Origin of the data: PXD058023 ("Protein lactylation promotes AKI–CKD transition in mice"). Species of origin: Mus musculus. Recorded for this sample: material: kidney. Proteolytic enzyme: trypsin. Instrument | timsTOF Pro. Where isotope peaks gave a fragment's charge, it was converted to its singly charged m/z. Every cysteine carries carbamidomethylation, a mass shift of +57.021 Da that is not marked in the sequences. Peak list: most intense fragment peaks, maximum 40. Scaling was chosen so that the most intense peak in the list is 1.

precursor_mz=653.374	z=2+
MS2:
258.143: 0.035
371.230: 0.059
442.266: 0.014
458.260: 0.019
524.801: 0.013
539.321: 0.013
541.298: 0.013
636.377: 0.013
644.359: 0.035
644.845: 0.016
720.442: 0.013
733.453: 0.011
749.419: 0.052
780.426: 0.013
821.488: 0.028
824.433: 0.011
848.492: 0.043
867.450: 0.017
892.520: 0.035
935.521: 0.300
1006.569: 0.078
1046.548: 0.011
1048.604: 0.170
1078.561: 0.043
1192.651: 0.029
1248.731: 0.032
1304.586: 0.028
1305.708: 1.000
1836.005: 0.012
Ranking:
#1 GK[Lactyl]ISVNDFIIK - favoured, 75%
#2 something else - outside chance, 25%
Peak labels:
y6+: 749.419
y7+: 848.492
y8+: 935.521
y9+: 1048.604
y9++: 524.801
y10+: 1248.731
b2+: 258.143
b3+: 371.230
b4+: 458.260
b9+: 1046.548
b5-H2O+: 539.321
precursor-H2O++: 644.359